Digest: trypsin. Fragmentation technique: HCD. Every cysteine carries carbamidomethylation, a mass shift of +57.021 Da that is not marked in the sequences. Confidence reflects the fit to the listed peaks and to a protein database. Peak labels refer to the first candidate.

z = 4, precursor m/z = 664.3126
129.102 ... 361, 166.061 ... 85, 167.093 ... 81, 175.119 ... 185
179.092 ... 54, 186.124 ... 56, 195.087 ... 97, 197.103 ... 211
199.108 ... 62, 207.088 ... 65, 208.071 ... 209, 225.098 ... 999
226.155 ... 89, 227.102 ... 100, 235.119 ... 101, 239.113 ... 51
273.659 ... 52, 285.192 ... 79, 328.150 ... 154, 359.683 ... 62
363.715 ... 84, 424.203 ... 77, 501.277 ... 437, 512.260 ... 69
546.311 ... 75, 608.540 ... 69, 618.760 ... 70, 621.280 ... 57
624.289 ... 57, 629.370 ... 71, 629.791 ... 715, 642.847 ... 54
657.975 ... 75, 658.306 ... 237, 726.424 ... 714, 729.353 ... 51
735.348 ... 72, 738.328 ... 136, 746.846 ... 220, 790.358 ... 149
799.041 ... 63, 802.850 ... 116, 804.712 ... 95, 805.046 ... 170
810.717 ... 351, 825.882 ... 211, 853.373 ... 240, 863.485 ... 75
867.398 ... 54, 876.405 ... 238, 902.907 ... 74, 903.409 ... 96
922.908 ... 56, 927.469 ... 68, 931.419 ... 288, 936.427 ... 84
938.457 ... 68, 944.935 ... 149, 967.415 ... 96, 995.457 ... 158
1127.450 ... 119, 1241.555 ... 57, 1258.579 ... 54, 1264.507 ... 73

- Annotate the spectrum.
  175.119 y1 +R; 546.311 y5; 273.659 y5++; 359.683 y7++ +GD; 424.203 y8++ +E; 1258.579 y13; 629.791 y13++; 746.846 y15++ +PH; 790.358 y16++ +S; 825.882 y17++ +A; 876.405 y18++ +T; 944.935 y19++ +H; 995.457 y20++ +T; 735.348 y22+++ +TL; 810.717 y24+++ +PE; 225.098 b2 +SH; 1241.555 y13-NH3; 621.280 y13-NH3++; 738.328 y15-NH3++; 867.398 y18-H2O++; 936.427 y19-NH3++; 207.088 b2-H2O; 197.103 a2; 199.108 int. PE-CO; 227.102 int. PE; 235.119 int. HP; 239.113 int. TH; 328.150 int. PET

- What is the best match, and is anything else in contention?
  SHPETLTHTASPHPGGAEEGDRSGAR - 0.99